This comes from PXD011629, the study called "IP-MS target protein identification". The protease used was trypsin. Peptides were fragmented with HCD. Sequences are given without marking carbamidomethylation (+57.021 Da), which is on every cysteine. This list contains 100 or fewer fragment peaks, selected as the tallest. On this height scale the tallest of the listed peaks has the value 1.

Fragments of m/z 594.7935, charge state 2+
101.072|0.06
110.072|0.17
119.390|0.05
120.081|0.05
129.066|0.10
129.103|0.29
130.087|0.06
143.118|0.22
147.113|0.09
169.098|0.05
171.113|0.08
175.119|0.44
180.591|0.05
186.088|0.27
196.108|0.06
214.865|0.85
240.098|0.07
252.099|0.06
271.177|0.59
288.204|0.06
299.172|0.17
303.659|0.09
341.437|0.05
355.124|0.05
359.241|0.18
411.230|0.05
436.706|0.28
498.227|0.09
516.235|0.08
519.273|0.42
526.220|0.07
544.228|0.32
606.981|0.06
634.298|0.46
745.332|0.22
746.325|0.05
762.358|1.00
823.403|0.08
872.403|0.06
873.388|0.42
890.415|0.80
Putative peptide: AGGLQQDCALR (0.99)
Modified residues: only the fixed ones
Molecular formula: C47H81N17O17S
Monoisotopic mass: 1187.5717 Da
Backbone bonds with an ion: 9 of 10
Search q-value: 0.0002
From protein: Sterol regulatory element-binding protein 1 (SREBF1, P36956)
Location: 649-659
Species: Homo sapiens
Peak assignments: [(101.072, "a2"), (129.066, "b2"), (143.118, "int GL-CO"), (171.113, "int GL"), (175.119, "y1"), (186.088, "b3"), (271.177, "y2-NH3"), (288.204, "y2"), (299.172, "b4"), (359.241, "y3"), (436.706, "y7-H2O++"), (519.273, "y4"), (634.298, "y5"), (745.332, "y6-NH3"), (762.358, "y6"), (872.403, "y7-H2O"), (873.388, "y7-NH3"), (890.415, "y7")]